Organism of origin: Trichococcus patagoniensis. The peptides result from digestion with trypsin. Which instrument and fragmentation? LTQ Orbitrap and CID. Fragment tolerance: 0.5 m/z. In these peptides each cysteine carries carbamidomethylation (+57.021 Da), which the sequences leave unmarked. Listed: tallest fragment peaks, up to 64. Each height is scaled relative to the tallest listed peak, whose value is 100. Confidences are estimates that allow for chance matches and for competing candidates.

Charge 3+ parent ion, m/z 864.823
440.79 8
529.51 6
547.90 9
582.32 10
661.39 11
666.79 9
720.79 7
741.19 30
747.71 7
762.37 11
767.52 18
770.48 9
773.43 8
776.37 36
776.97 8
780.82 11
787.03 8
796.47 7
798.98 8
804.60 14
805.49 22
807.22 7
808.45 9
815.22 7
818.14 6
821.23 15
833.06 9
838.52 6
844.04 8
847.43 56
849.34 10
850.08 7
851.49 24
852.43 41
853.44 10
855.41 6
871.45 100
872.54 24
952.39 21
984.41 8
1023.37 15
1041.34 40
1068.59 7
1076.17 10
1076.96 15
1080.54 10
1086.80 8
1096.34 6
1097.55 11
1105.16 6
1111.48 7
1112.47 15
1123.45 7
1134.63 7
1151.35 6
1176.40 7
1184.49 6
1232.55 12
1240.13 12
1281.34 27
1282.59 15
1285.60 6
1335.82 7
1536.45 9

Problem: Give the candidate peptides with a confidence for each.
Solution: KLQAPAELTKAAEEAGIPILSAQSR 99%

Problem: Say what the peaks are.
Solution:
y6	661.39
b14^2	741.19
b15-18^2	767.52
b15^2	776.37
y16^2	821.23
b8	851.49
b17-18^2	852.43
y8	871.45
y8 isotope	872.54
b9	952.39
y9	984.41
b20^2 or y10-18	1023.37
y10	1041.34
y21^2	1076.96
b10	1080.54
y11	1112.47
b11-17	1134.63
y24^2	1232.55